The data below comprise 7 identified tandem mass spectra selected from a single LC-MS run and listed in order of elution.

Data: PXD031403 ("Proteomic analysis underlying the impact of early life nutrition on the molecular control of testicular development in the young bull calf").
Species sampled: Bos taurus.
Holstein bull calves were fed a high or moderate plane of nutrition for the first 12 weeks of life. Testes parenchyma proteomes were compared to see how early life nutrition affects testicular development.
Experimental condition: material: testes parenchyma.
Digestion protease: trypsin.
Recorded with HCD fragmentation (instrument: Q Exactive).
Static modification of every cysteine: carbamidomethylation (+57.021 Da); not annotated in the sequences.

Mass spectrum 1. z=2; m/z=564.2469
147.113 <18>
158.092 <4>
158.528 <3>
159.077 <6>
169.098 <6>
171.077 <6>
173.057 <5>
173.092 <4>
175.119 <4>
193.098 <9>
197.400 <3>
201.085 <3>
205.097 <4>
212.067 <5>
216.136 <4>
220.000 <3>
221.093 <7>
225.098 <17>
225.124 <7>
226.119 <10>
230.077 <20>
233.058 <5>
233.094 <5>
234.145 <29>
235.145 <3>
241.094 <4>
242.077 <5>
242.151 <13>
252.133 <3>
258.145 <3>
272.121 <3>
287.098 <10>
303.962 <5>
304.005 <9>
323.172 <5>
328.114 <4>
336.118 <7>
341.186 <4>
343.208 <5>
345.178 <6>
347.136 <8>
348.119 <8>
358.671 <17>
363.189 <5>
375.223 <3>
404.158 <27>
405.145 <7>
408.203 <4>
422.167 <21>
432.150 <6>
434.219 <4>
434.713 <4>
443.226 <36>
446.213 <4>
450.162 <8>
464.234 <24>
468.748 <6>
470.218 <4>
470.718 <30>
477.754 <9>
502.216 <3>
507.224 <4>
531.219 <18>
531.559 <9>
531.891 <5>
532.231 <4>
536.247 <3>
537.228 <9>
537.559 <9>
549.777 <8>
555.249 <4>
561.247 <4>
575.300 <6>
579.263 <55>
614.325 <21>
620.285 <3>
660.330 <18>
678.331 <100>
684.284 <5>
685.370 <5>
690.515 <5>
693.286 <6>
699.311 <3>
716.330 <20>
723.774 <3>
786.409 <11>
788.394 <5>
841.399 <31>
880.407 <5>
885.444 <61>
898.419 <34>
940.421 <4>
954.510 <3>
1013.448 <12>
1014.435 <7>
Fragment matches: 147.113 -> y1 +K; 234.145 -> y2 +S; 363.189 -> y3 +E; 464.234 -> y4 +T; 579.263 -> y5 +D; 678.331 -> y6 +V; 841.399 -> y7 +Y; 898.419 -> y8 +G; 1013.448 -> y9 +D; 507.224 -> y9++; 230.077 -> b3 +GGD; 287.098 -> b4 +G; 450.162 -> b5 +Y; 216.136 -> y2-H2O; 345.178 -> y3-H2O; 561.247 -> y5-H2O; 880.407 -> y8-H2O; 212.067 -> b3-H2O; 432.150 -> b5-H2O; 531.219 -> b6-H2O; 422.167 -> a5; 555.249 -> prec-H2O++; 173.057 -> internal GD; 193.098 -> internal GY-CO; 221.093 -> internal GY; 336.118 -> internal DGY
Call: GGDGYVDTESK
Conf.: 0.99
Alternatives: none found
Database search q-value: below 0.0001 | Protein's organism: Bos taurus

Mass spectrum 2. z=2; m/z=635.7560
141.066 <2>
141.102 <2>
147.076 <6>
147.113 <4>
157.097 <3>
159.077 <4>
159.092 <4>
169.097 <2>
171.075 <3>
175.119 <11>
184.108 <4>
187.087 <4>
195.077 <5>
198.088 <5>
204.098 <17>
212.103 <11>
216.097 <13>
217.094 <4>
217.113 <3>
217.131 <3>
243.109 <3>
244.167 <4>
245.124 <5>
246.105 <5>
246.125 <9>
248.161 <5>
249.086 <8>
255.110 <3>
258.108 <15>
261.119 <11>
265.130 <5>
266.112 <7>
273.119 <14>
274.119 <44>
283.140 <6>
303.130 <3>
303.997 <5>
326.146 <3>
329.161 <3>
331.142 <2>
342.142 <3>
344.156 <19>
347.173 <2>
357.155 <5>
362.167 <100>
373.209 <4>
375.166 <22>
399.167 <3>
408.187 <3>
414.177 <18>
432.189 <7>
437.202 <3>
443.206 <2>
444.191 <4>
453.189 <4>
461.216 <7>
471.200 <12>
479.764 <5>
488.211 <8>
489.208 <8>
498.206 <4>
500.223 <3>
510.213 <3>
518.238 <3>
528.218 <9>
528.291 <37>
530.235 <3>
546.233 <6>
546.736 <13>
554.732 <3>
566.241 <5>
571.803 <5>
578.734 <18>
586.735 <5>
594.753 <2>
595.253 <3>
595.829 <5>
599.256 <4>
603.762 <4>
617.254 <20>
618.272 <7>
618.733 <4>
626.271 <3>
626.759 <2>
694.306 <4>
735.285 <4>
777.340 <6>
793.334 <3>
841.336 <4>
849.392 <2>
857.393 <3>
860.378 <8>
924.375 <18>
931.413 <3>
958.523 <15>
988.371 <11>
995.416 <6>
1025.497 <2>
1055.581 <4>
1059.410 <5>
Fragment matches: 175.119 -> y1 +R; 437.202 -> y3 +MM; 566.241 -> y4 +E; 694.306 -> y5 +Q; 841.336 -> y6 +M[Oxidation]; 988.371 -> y7 +M[Oxidation]; 1059.410 -> y8 +A; 578.734 -> y9++ +P; 212.103 -> b2 +NP; 283.140 -> b3 +A; 777.340 -> y6-CH4SO; 924.375 -> y7-CH4SO; 995.416 -> y8-CH4SO; 546.736 -> y9-CH4SO++; 195.077 -> b2-NH3; 265.130 -> b3-H2O; 266.112 -> b3-NH3; 184.108 -> a2
Call: NPAM[Oxidation]M[Oxidation]QEMMR
Conf.: 0.90
Alternatives: none found
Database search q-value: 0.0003

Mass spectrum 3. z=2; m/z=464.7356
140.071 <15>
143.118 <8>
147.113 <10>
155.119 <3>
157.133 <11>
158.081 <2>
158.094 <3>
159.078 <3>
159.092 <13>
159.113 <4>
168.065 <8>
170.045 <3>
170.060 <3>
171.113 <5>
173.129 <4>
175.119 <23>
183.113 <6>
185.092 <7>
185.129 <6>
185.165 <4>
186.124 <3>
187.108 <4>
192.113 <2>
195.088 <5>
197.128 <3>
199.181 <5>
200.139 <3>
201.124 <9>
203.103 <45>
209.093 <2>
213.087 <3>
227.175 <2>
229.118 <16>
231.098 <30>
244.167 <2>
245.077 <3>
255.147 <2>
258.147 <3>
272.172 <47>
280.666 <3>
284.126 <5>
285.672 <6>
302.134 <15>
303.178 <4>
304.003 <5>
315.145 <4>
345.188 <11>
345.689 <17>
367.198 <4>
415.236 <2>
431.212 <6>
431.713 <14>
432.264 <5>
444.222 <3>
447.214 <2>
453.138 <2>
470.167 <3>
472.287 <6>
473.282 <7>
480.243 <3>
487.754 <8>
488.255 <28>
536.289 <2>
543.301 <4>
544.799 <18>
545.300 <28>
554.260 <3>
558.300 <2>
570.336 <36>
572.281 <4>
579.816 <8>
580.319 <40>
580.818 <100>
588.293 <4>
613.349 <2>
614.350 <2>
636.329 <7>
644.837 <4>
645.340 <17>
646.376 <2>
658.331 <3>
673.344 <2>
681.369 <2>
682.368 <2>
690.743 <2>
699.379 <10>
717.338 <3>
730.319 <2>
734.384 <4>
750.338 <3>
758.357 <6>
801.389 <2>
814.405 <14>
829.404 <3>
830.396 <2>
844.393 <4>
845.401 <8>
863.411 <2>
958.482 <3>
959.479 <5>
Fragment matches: 175.119 -> y1 +R; 272.172 -> y2 +P; 444.222 -> y4 +GD; 572.281 -> y5 +Q; 758.357 -> y6 +W; 829.404 -> y7 +A; 171.113 -> b2 +VA; 158.094 -> y1-NH3; 255.147 -> y2-NH3; 554.260 -> y5-H2O; 143.118 -> a2; 159.092 -> Imm-W
Call: VAWQGDPR
Conf.: 0.90
Alternatives: none found
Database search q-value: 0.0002 | Protein's organism: Bos taurus
Probably mixed in: IDEPGLQR (2+), giving 229.118 -> b2; 303.178 -> y2; 473.282 -> y4; 570.336 -> y5; 699.379 -> y6; 814.405 -> y7

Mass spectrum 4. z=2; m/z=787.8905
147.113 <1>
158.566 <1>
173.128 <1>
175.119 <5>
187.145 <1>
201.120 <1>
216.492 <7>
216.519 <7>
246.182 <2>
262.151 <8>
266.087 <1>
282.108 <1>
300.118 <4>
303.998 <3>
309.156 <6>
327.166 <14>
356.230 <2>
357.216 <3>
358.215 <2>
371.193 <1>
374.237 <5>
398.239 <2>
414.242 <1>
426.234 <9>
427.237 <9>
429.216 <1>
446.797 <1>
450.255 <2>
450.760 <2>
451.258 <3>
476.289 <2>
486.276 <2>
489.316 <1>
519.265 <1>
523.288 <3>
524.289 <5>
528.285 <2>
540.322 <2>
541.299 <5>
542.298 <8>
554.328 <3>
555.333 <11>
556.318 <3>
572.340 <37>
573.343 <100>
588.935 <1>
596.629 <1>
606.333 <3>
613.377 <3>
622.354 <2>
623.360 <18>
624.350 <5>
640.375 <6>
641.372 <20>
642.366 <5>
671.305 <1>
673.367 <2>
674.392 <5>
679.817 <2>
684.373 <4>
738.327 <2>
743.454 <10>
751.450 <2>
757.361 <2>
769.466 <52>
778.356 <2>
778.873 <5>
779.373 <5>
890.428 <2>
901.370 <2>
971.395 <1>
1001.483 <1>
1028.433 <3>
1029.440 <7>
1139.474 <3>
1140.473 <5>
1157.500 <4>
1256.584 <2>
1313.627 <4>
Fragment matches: 175.119 -> y1 +R; 262.151 -> y2 +S; 890.428 -> y7; 414.242 -> b4; 556.318 -> b6 +AA; 1313.627 -> b12; 778.873 -> prec-H2O++; 779.373 -> prec-NH3++
Call: ARVSAAEEELQESR
Conf.: 0.90
Alternatives: none found
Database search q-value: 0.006 | Protein's organism: Bos taurus

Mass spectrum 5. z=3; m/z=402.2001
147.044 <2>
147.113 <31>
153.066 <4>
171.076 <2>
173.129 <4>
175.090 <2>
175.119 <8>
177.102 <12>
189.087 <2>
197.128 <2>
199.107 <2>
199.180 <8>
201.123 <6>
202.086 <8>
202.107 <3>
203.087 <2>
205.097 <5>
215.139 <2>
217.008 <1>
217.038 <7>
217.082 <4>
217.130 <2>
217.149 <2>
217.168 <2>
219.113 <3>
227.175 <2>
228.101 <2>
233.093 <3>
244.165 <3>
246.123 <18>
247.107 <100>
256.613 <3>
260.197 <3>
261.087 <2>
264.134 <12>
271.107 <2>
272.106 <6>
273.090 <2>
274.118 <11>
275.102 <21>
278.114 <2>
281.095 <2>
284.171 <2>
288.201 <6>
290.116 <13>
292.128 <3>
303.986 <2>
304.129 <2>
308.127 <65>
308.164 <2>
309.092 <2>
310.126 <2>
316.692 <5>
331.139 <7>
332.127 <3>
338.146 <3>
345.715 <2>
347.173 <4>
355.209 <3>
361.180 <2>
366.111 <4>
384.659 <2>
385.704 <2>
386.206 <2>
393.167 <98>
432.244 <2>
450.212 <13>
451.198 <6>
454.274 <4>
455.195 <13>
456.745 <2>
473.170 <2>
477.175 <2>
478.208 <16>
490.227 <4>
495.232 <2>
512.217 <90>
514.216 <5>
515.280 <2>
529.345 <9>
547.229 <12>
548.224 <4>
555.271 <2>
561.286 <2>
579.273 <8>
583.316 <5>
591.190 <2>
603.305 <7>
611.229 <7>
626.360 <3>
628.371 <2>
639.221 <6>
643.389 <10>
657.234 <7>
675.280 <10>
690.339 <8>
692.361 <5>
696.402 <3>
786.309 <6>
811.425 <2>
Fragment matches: 147.113 -> y1 +K; 284.171 -> y2 +H; 355.209 -> y3 +A; 454.274 -> y4 +V; 583.316 -> y5 +E; 696.402 -> y6 +L; 811.425 -> y7 +D; 456.745 -> y8++ +T; 275.102 -> b2-H2O
Call: EYTDLEVAHK
Conf.: 0.90
Alternatives: none found
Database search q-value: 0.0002 | Protein's organism: Bos taurus

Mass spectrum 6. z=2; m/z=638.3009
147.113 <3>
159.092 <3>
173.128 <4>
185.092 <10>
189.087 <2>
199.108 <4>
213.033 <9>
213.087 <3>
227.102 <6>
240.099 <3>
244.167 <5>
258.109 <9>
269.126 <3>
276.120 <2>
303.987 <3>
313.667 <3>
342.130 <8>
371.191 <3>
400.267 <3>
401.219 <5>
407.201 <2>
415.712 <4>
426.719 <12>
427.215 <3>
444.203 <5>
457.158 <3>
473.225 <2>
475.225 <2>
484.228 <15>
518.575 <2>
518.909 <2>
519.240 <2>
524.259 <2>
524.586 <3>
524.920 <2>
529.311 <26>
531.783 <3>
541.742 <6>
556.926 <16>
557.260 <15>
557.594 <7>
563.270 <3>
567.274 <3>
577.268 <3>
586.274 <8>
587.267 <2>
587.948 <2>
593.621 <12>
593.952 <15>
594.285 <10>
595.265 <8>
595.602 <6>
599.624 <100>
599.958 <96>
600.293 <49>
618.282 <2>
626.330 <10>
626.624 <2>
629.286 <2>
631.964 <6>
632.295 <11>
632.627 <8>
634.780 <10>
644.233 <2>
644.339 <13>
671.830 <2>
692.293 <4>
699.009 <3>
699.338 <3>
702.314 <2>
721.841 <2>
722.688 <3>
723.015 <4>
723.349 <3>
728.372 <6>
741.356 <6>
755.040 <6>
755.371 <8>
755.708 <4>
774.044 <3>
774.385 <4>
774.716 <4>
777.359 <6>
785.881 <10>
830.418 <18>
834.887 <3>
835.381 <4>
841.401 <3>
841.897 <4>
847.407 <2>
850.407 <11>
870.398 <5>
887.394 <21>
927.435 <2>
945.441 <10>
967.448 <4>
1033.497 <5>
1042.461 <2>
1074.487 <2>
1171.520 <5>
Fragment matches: 147.113 -> y1 +K; 244.167 -> y2 +P; 887.394 -> y8; 444.203 -> y8++; 189.087 -> b2 +TS; 276.120 -> b3 +S; 258.109 -> b3-H2O; 371.191 -> b4-H2O; 629.286 -> prec-H2O++
Call: TSSLPGDMENPK
Conf.: 0.90
Alternatives: none found
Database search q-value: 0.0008 | Protein's organism: Bos taurus

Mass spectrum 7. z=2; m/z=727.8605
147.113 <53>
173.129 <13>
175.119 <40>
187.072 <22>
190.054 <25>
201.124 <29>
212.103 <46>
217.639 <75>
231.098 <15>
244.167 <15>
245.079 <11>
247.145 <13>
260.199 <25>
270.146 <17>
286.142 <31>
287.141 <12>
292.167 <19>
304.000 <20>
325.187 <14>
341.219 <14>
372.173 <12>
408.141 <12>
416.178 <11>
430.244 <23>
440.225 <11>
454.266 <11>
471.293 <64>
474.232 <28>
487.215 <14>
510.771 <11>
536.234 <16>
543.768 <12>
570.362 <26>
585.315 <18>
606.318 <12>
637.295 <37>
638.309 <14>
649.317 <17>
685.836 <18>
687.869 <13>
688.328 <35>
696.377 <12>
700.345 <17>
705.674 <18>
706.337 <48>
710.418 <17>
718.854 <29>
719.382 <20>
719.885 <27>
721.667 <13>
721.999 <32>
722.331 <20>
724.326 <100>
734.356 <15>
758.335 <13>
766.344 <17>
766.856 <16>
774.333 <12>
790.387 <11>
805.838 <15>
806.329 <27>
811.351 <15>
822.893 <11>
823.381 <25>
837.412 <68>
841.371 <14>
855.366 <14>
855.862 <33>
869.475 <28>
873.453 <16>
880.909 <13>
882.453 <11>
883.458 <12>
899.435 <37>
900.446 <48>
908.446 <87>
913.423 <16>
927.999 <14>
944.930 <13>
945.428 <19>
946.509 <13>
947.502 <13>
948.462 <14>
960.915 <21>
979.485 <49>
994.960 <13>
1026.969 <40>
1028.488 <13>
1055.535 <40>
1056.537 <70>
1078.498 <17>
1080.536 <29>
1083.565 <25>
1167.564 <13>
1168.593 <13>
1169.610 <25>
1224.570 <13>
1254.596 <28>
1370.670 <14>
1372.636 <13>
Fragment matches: 175.119 -> y1 +R; 474.232 -> y4 +SPD; 637.295 -> y5 +Y; 724.326 -> y6 +S; 837.412 -> y7 +I; 908.446 -> y8 +A; 979.485 -> y9 +A; 1080.536 -> y10 +T; 1167.564 -> y11 +S; 1254.596 -> y12 +S; 201.124 -> b2 +LS; 270.146 -> b3-H2O; 173.129 -> a2; 718.854 -> prec-H2O++
Call: LSSSTAAISYSPDR
Conf.: 0.99
Alternatives: none found
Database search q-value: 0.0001 | Protein's organism: Bos taurus
Probably mixed in: KYEDICPSTHNM[Oxidation]DVPNIK (3+), giving 147.113 -> y1; 260.199 -> y2; 292.167 -> b2; 471.293 -> y4; 536.234 -> b4; 570.362 -> y5; 649.317 -> b5